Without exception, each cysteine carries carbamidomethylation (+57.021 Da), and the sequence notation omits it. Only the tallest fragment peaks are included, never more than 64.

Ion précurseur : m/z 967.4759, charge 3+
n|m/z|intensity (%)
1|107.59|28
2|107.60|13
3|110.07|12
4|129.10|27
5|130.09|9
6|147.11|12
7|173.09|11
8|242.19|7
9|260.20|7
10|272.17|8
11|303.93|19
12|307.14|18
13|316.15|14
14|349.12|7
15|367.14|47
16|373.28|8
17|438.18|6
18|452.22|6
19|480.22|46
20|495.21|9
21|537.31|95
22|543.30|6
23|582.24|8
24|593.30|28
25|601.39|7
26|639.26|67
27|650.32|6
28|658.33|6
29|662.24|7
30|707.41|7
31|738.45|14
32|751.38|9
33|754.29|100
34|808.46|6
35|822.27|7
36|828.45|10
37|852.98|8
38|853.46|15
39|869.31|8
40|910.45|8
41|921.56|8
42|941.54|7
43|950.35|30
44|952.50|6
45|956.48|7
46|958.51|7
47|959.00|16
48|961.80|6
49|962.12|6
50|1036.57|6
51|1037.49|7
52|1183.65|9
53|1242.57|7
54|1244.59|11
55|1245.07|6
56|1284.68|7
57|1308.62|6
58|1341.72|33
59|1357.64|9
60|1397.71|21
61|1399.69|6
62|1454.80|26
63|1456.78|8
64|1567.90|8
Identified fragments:
ion	m/z
y(1)	147.11
y(2)	260.20
y(3)	373.28
y(5)	601.39
y(6)	738.45
b(2)	173.09
b(8)	828.45
b(9)	941.54
y(1)-H2O	129.10
y(1)-NH3	130.09
y(2)-H2O	242.19
parent-NH3+++	961.80
immonium H	110.07
Best hit: TALKEDGILCCQGECQWLHLDLIK (0.90)
Mods: only the fixed ones
Monoisotopic mass: 2899.4031 Da
Precursor mass error: +1.0 ppm
Explained intensity: 14%
Bonds covered: 8 of 23
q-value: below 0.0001
Organism: Mus musculus
Probable co-eluting peptide: DNHLLGTFDLTGIPPAPR (2+, m/z 967.51): y(2) 272.17, b(3) 367.14, b(4) 480.22, y(5) 537.31, b(5) 593.30, y(9) 921.56, y(11) 1183.65, y(13) 1341.72, b(13) 1397.71, y(14) 1454.80

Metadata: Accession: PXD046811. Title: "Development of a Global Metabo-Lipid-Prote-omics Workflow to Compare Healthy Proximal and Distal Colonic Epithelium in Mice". Species sampled: Mus musculus. The sample: genotype: wild type; health: healthy. The proteins were cleaved with trypsin. Instrument: Q Exactive HF-X, HCD.